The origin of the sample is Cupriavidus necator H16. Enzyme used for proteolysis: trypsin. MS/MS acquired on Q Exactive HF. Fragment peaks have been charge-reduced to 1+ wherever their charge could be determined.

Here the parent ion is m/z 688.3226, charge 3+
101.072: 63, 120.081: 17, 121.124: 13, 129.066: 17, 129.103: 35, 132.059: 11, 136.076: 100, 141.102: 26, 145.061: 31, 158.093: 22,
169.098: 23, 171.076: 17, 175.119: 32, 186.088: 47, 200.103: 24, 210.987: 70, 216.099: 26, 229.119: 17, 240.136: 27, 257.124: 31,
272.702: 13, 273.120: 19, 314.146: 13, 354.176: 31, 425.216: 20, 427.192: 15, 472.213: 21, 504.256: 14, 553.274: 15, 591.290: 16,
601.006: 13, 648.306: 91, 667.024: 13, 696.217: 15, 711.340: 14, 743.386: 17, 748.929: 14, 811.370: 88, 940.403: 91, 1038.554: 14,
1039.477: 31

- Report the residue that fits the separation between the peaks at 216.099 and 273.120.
  The two peaks differ by 57.021; this matches glycine (G), residue mass 57.021.

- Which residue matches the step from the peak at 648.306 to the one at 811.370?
  gap=163.064; residue=tyrosine (Y); residue mass=163.063

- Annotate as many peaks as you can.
  175.119 → y1+ +R
504.256 → y4+ +NNT
591.290 → y5+ +S
648.306 → y6+ +G
811.370 → y7+ +Y
940.403 → y8+ +E
1039.477 → y9+ +V
145.061 → b2+ +SG
216.099 → b3+ +A
273.120 → b4+ +G
472.213 → b6+ +QA
711.340 → b9+ +PAA
158.093 → y1-NH3+
129.066 → internal GA
141.102 → internal AP-CO
169.098 → internal AP
186.088 → internal GQ
200.103 → internal QA
229.119 → internal VE
240.136 → internal APA
257.124 → internal AGQ
314.146 → internal NAQ
354.176 → internal GQAP
425.216 → internal PAANA
553.274 → internal PAANAQ
101.072 → immonium Q
136.076 → immonium Y

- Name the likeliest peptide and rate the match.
  SGAGQAPAANAQVEYGSNNTR
Certainty: 0.99
Alternatives: nothing close